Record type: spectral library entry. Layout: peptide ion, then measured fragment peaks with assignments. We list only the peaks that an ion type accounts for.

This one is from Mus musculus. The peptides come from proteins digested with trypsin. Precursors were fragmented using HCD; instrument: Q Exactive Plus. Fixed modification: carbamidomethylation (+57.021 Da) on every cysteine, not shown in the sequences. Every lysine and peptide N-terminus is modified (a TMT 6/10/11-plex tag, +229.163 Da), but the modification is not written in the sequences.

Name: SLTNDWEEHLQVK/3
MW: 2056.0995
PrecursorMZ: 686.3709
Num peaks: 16
102.055 10 Imm-E
110.071 18 Imm-H
159.091 30 Imm-W
230.170 100 intact tag
317.201 12 b1
376.275 73 y1
427.275 11 y5++
430.285 9 b2
475.343 27 y2
531.334 6 b3
645.374 7 b4
760.401 43 b5
946.476 8 b6
1075.522 13 b7
1204.565 18 b8
1205.567 19 b8 iso1
Estimated probability: 0.99

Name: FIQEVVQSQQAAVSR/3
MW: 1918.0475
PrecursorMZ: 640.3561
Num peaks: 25
101.071 14 Imm-Q
102.055 9 Imm-E
120.081 6 Imm-F
175.118 16 y1
198.087 6 int QS-H2O
216.097 7 int QS
228.134 8 int VQ
230.169 100 intact tag
245.124 7 y2-NH3
262.150 14 y2
361.218 6 y3
377.237 18 b1
432.255 12 y4
490.321 22 b2
503.292 16 y5
618.379 26 b3
631.350 14 y6
719.426 11 a4
747.421 68 b4
759.408 8 y7
846.437 9 y8
846.496 23 b5
945.557 8 b6
957.474 7 y9-NH3
974.498 13 y9
Estimated probability: 0.99

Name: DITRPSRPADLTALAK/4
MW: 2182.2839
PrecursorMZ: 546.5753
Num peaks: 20
230.169 69 intact tag
345.196 31 b1
358.217 23 b4++
376.274 62 y1
446.914 100 b10+++
447.311 92 y2
458.280 8 b2
518.292 14 b12+++
519.796 16 b7-NH3++
541.971 15 b13+++
560.395 32 y3
613.703 15 y15+++
624.308 9 int PSRPAD
631.431 18 y4
661.354 52 b10-NH3++
669.867 12 b10++
734.935 12 y12++
768.423 10 b12-NH3++
803.939 9 b13-NH3++
845.562 18 y6
Estimated probability: 0.99